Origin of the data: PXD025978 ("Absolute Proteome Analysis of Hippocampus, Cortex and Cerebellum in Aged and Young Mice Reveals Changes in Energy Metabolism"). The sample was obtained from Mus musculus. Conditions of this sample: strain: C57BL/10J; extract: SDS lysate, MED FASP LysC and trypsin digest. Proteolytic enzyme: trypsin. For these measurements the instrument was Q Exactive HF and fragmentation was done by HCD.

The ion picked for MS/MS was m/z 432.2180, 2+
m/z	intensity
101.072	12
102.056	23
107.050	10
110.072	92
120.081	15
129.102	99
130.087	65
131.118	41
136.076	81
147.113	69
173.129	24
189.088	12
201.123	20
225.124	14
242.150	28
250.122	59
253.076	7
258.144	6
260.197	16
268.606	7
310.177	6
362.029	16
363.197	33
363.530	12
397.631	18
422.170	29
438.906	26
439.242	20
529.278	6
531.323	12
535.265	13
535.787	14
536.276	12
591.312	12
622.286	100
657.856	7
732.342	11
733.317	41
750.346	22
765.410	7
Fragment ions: 147.113 [y1+] | 250.122 [y2+] | 422.170 [y4+] | 622.286 [y6+] | 750.346 [y7+] | 242.150 [b2+] | 129.102 [y1-H2O+] | 130.087 [y1-NH3+] | 733.317 [y7-NH3+] | 225.124 [b2-NH3+] | 258.144 [int SLG] | 101.072 [imm. Q]
Call: IQSLGDCK
Conf.: 99%
Formula: C35H62N10O13S
Backbone bonds with an ion: 5 of 7
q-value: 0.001
Taxon: Mus musculus